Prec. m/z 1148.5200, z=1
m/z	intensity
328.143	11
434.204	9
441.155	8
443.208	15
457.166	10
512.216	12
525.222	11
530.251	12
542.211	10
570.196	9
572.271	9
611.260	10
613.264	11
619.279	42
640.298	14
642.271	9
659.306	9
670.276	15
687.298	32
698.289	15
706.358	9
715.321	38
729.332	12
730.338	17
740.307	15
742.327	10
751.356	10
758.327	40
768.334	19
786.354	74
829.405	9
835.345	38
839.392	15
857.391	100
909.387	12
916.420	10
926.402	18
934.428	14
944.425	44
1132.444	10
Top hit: DVVESQGAASW
Confidence: secure
PTMs: none
Elemental formula: C49H73N13O19
Calculated monoisotopic mass: 1147.5146 Da
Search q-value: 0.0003
Source protein: DNA repair-scaffolding protein (SPIDR, Q14159)
Location: 467-477
Protein's organism: Homo sapiens
Measured neutral mass: 1147.513 Da
Peak labels:
| m/z | ion |
|---|---|
| 434.204 | y4 |
| 619.279 | y6 |
| 835.345 | y8 |
| 934.428 | y9 |
| 443.208 | b4 |
| 530.251 | b5 |
| 715.321 | b7 |
| 786.354 | b8 |
| 857.391 | b9 |
| 944.425 | b10 |
| 916.420 | y9-H2O |
| 512.216 | b5-H2O |
| 640.298 | b6-H2O |
| 698.289 | b7-NH3 |
| 768.334 | b8-H2O |
| 839.392 | b9-H2O |
| 926.402 | b10-H2O |
| 829.405 | a9 |

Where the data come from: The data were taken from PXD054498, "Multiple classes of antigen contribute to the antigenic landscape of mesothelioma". This sample is of Homo sapiens origin. Experimental condition: material: pleural effusion cells; clinical group: epithelioid malignant pleural mesothelioma; extract: HLA class I peptides (W6/32 immunoprecipitation). These peptides were analyzed without prior protease digestion. Instrument of acquisition: Bruker Daltonics timsTOF series.